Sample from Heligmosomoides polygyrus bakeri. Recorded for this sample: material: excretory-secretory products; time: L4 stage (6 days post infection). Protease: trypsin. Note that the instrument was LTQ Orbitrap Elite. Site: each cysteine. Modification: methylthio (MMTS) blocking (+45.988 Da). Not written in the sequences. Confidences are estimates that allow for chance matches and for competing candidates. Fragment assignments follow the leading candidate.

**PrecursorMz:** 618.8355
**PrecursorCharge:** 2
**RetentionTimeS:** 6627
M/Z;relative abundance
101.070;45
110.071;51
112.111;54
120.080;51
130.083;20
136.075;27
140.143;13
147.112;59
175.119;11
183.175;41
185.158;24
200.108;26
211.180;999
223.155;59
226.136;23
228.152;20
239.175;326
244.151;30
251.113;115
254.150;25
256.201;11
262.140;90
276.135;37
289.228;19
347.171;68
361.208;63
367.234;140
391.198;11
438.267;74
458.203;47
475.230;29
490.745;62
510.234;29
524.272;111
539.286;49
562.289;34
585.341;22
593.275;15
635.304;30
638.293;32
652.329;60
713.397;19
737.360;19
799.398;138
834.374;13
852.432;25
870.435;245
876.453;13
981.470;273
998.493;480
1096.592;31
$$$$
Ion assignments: {"y1 +K": 147.112, "y2 +D": 262.140, "y3 +V": 361.208, "y4 +Y": 524.272, "y5 +Q": 652.329, "y6 +F": 799.398, "y7 +A": 870.435, "y8 +Q": 998.493, "b2 +[+26.0157]-LV": 239.175, "b3 +Q": 367.234, "b4 +A": 438.267, "b5 +F": 585.341, "b6 +Q": 713.397, "b7 +Y": 876.453, "y5-NH3": 635.304, "y6-H2O 2+": 391.198, "y7-H2O": 852.432, "y8-NH3": 981.470, "y8-H2O 2+": 490.745, "a1": 112.111, "a2": 211.180, "FQ internal": 276.135, "QAF internal": 347.171, "QAFQ internal": 475.230, "AFQY internal": 510.234, "Q immonium": 101.070, "F immonium": 120.080, "Y immonium": 136.075}
Best match: [+26.0157]-LVQAFQYVDK
Chance of being right: 75%
Other candidates: something unlisted (confidence 25%)